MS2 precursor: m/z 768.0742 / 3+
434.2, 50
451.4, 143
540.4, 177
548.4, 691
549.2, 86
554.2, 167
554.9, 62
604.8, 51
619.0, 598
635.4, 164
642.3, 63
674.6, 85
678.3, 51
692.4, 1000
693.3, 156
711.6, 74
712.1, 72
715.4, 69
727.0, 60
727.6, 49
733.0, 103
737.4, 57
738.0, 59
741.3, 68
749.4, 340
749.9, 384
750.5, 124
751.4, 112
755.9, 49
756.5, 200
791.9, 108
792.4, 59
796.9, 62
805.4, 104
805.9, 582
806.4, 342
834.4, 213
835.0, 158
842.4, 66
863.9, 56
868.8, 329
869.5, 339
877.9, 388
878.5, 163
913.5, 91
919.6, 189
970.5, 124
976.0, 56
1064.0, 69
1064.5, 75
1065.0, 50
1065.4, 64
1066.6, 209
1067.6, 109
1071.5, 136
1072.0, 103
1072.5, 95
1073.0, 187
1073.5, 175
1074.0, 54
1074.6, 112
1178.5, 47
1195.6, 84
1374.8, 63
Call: [TMTpro]-EAHEAAGHEFNLGSPK[TMTpro] [99%]
Calculated mass: 2301.1999 Da; Matched intensity: 53%; Backbone bonds with an ion: 13 of 15; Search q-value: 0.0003; From protein: DNA polymerase I (polA, A0A291Q672); Location: 553-568; Observed mass: 2301.201 Da; Residues whose order the peaks leave open: A2-H3, E4-A5
Peak annotations:
434.2, 50 <b1>
451.4, 143 <y1>
540.4, 177 <?>
548.4, 691 <y2>
549.2, 86 <y2 M+1>
554.2, 167 <b8++>
554.9, 62 <?>
604.8, 51 <?>
619.0, 598 <b9++>
635.4, 164 <y3>
642.3, 63 <b3>
674.6, 85 <?>
678.3, 51 <?>
692.4, 1000 <y4 or b10++>
693.3, 156 <?>
711.6, 74 <?>
712.1, 72 <?>
715.4, 69 <?>
727.0, 60 <?>
727.6, 49 <?>
733.0, 103 <?>
737.4, 57 <?>
738.0, 59 <?>
741.3, 68 <?>
749.4, 340 <b11++>
749.9, 384 <?>
750.5, 124 <?>
751.4, 112 <?>
755.9, 49 <?>
756.5, 200 <?>
791.9, 108 <?>
792.4, 59 <?>
796.9, 62 <b12-H2O++>
805.4, 104 <y5>
805.9, 582 <b12++>
806.4, 342 <?>
834.4, 213 <b13++>
835.0, 158 <?>
842.4, 66 <b5>
863.9, 56 <?>
868.8, 329 <?>
869.5, 339 <?>
877.9, 388 <b14++>
878.5, 163 <?>
913.5, 91 <b6>
919.6, 189 <y6>
970.5, 124 <b7>
976.0, 56 <?>
1064.0, 69 <?>
1064.5, 75 <?>
1065.0, 50 <?>
1065.4, 64 <?>
1066.6, 209 <y7>
1067.6, 109 <y7 M+1>
1071.5, 136 <?>
1072.0, 103 <?>
1072.5, 95 <?>
1073.0, 187 <?>
1073.5, 175 <?>
1074.0, 54 <?>
1074.6, 112 <?>
1178.5, 47 <?>
1195.6, 84 <y8>
1374.8, 63 <?>

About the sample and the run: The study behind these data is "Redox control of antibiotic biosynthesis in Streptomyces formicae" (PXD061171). The biological source of the sample is Streptomyces formicae. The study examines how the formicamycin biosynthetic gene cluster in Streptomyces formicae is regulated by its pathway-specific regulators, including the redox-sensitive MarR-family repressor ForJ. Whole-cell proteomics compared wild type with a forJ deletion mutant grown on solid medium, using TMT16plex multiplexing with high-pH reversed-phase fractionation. The sample: material: whole-cell biomass; medium: SFM agar; time: 5 days growth. Peptides were produced with trypsin as the protease. Note that the data were acquired on Orbitrap Eclipse with CID fragmentation. MS2 resolution: low (0.5 m/z tolerance).